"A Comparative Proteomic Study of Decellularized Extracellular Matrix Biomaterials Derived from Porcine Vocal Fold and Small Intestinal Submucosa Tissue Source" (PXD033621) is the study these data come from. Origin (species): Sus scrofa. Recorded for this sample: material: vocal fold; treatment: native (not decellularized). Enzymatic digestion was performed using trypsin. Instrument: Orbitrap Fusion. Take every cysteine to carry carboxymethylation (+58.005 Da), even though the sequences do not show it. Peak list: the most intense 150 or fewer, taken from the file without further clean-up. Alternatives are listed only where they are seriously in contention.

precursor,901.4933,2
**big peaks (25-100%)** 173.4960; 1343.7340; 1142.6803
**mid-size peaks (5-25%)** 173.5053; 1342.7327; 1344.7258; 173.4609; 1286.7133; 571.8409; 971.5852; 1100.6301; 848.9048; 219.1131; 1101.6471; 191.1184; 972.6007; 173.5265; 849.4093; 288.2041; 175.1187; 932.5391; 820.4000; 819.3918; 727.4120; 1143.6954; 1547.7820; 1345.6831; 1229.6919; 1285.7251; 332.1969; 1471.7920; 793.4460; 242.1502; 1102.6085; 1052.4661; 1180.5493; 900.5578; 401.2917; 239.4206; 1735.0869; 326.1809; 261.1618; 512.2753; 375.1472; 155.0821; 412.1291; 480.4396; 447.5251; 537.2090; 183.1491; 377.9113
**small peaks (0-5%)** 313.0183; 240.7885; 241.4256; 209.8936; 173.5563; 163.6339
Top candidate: AFLQGGQEASDIALLLR - 99%
Mods: none
Elemental formula: C80H132N22O25
Mass error: -0.7 ppm
Intensity explained: 16%
Bonds covered: 8 of 16
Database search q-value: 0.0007
Neutral mass: 1800.972 Da
Residues whose order the peaks leave open: A1-F2, G5-Q7, A9-L14
Fragment ions:
y1: 175.12
a2: 191.12
b2: 219.11
y2: 288.20
b3: 332.20
y3: 401.29
y9: 971.59
y10: 1100.63
y13: 1342.73